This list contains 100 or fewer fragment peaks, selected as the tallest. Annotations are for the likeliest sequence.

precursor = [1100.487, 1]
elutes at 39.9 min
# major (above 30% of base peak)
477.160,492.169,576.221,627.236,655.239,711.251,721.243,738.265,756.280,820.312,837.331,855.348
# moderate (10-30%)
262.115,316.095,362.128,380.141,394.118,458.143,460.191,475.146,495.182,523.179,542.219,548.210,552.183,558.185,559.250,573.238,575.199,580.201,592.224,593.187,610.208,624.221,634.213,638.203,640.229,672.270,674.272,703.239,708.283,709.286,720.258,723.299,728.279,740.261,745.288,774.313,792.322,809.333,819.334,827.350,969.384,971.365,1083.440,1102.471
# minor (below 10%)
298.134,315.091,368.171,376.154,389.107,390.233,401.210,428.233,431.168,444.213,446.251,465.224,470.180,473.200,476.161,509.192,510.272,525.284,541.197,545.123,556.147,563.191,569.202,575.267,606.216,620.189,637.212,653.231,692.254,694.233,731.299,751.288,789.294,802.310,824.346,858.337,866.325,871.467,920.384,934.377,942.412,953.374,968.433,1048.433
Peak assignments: b6-H2O (738.27) | b4 (492.17) | b6 (756.28) | a5 (627.24) | b7-H2O (837.33) | b7 (855.35) | b5 (655.24) | p-NH3 (1083.44) | b4-NH3 (475.15) | b5-NH3 (638.20) | b2 (262.12) | b8 (969.38) | a6 (728.28) | internal-DYT-H2O (362.13) | internal-DYT (380.14) | internal-DDY (394.12) | a7 (827.35) | internal-FDDY (541.20) | y8-H2O (968.43) | y4 (446.25) | b5-H2O (637.21)
Peptide candidates:
* NFDDYTVNL: 99%
Mods: none
Monoisotopic mass: 1099.4822 Da
Matched intensity: 40%
Taxon: Homo sapiens
Residues whose order the peaks leave open: N1-F2

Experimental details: This one is from Homo sapiens. Conditions of this sample: material: pleural effusion cells; clinical group: epithelioid malignant pleural mesothelioma; extract: HLA class I peptides (W6/32 immunoprecipitation). Digestion protocol: none (no protease). The data come from Bruker Daltonics timsTOF series.